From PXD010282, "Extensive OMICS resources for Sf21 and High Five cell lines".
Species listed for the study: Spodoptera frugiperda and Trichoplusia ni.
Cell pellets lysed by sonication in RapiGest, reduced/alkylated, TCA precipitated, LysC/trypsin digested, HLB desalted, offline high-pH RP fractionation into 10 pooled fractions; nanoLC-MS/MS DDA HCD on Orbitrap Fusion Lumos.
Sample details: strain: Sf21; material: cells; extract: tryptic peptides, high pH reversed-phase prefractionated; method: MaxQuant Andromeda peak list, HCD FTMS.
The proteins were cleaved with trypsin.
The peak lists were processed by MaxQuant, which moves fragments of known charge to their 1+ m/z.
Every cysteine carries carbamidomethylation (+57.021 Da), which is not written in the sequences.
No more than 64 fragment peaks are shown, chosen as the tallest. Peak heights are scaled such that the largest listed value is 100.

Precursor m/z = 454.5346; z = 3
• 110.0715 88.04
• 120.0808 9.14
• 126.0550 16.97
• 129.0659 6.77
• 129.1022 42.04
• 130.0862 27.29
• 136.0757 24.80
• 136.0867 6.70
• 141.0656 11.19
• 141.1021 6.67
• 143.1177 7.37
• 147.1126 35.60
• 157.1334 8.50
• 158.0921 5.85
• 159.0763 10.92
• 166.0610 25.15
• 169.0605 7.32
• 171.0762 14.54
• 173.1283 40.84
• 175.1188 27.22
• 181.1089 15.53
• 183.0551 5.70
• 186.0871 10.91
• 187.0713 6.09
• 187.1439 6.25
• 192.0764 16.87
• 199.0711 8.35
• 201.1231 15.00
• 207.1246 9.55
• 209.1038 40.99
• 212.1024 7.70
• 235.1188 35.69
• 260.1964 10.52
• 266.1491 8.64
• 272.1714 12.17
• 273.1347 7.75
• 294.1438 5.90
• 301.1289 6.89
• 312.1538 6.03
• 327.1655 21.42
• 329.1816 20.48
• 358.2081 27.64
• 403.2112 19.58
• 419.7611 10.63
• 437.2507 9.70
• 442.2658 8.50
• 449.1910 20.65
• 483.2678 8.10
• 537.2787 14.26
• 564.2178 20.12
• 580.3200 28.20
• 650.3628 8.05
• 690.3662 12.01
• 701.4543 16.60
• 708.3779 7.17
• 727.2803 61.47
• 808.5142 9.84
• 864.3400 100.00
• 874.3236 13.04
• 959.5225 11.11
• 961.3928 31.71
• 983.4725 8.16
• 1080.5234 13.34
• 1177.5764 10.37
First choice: ESLAPHYDNCR
Assignment confidence: very high, 99%
Modifications: only the fixed ones; Monoisotopic mass: 1360.5830 Da; Precursor mass error: -0.8 ppm; Share of listed intensity explained: 34%; Precursor neutral mass: 1360.582 Da; Order taken from the database: E1-A4, N9-C10
Ions assigned: 175.1188 [y1+ +R]; 449.1910 [y3+ +NC]; 564.2178 [y4+ +D]; 727.2803 [y5+ +Y]; 864.3400 [y6+ +H]; 961.3928 [y7+ +P]; 158.0921 [y1-NH3+]; 199.0711 [b2-H2O+]; 312.1538 [b3-H2O+]; 110.0715 [H immonium]; 136.0757 [Y immonium]